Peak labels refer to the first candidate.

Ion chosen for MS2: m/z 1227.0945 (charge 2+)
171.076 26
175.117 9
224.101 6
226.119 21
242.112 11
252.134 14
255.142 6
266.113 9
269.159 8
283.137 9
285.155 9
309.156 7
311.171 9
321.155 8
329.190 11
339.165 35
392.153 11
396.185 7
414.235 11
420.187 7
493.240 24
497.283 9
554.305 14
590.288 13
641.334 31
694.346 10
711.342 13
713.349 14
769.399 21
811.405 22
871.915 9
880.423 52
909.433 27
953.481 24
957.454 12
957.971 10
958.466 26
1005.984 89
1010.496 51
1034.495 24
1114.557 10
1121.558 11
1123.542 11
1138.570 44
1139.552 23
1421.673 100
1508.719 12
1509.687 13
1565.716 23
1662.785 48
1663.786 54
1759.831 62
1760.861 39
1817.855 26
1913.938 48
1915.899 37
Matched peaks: {"y1+": 175.117, "y3+": 329.190, "y5+": 497.283, "y6+": 554.305, "y7+": 641.334, "y9+": 769.399, "y11+": 953.481, "y12+": 1010.496, "y13+": 1138.570, "y16+": 1421.673, "y16++": 711.342, "y17+": 1508.719, "y18+": 1565.716, "y19+": 1662.785, "y20+": 1759.831, "y20++": 880.423, "y22+": 1913.938, "y22++": 957.454, "y23++": 1005.984, "y24++": 1034.495, "b8+": 694.346, "y2-NH3+": 255.142, "y20-NH3++": 871.915, "int. PGS-H2O": 224.101, "int. GPA": 226.119, "int. PGS": 242.112, "int. GPP": 252.134, "int. QGP": 283.137, "int. GPPG": 309.156, "int. PPGS": 339.165, "int. PGSPG": 396.185, "int. PGPPGS": 493.240, "y19+ M+1": 1663.786}
Best hit: SGLQGPPGPPGSPGEQGPSGASGPAGPR
Certainty: high
Other possibilities: -
PTMs: none
Precursor mass error: +0.5 ppm
Share of listed intensity explained: 70%
Cleavages seen: 17 of 27
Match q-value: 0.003
Protein: Collagen alpha-1(I) chain (COL1A1, P02452)
Position in protein: 1114-1141
Observed mass: 2452.174 Da
Termini: one end was not made by the enzyme

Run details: The analysed material came from Homo sapiens. The study examines how intrinsic aging and photoaging change the proteomic composition of the human dermal extracellular matrix. Skin from six donors in two groups (likely young and aged) was sampled at the hip, the inner arm (sun-protected) and the forearm (sun-exposed). Each sample was split into sequential cellular, soluble ECM and insoluble ECM fractions, which were analysed separately. Conditions of this sample: material: skin, hip; extract: insoluble ECM fraction (CNBr digest). The protease here was trypsin. Which instrument? LTQ Orbitrap Velos.